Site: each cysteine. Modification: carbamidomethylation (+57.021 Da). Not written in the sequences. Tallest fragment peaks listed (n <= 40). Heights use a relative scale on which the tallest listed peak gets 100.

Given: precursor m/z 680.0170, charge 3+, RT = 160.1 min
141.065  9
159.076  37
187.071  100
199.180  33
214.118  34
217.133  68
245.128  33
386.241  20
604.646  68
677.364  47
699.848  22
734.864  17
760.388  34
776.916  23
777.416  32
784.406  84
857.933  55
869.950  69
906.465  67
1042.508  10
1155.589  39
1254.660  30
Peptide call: GELGEAQVVLDAVKTDEHK (0.90)
Molecular formula: C87H144N24O32
Theoretical neutral mass: 2037.0378 Da
Mass error: -4.3 ppm
Bond coverage: 7 of 18
Protein's organism: Pseudomonas putida
Observed mass: 2037.029 Da
Ions assigned: {"a2": 159.076, "b2": 187.071, "y12^2": 677.364, "y14^2": 776.916, "y14^2 isotope": 777.416, "y16^2": 869.950, "y9": 1042.508, "y10": 1155.589, "y11": 1254.660}

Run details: The sample comes from Pseudomonas putida KT2440. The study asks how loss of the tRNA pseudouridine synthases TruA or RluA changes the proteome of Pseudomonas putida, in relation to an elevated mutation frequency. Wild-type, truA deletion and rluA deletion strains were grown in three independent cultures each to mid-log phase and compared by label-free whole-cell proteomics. The digesting enzyme was trypsin. The instrument was LTQ Orbitrap XL.